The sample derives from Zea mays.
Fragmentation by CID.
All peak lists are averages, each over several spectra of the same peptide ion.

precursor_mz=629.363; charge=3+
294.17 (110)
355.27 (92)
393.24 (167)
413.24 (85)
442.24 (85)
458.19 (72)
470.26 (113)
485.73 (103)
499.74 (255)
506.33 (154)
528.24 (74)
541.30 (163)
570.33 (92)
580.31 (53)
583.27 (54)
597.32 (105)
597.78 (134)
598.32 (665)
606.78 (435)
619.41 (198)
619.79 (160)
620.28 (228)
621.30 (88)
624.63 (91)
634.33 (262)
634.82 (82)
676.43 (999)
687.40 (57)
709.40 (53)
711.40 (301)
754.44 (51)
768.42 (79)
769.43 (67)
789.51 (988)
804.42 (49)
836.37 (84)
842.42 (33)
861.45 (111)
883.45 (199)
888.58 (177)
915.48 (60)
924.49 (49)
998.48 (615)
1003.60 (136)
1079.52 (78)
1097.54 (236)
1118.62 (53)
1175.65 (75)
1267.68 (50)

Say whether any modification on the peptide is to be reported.
None to report.

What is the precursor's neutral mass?
1885.067 Da, calculated as (m/z − 1.00728) × 3.

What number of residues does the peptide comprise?
The peptide has 20 residues.

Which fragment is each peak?
294.17 y2 +FK | 393.24 y3 +V | 506.33 y4 +I | 619.41 y5 +L | 676.43 y6 +G | 789.51 y7 +L | 888.58 y8 +V | 1003.60 y9 +D | 1118.62 y10 +D | 1175.65 y11 +G | 413.24 b5 | 470.26 b6 +G | 541.30 b7 +A | 598.32 b8 +G | 711.40 b9 +L | 768.42 b10 +G | 883.45 b11 +D | 442.24 b11^2+ | 998.48 b12 +D | 499.74 b12^2+ | 1097.54 b13 +V | 634.33 b15^2+ +LG | 580.31 b8-H2O | 1079.52 b13-H2O | 570.33 a8 | 634.82 b15^2+ 13C | 769.43 b10 13C

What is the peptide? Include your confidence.
KGGVAGAGLGDDVLGLIVFK
Estimated confidence: 0.99

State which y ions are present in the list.
y2, y3, y4, y5, y6, y7, y8, y9, y10 and y11.

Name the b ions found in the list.
b5, b6, b7, b8, b9, b10, b11, b12, b13 and b15.

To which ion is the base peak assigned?
m/z 676.43 corresponds to y6, i.e. the last 6 residues (GLIVFK), charge 1+.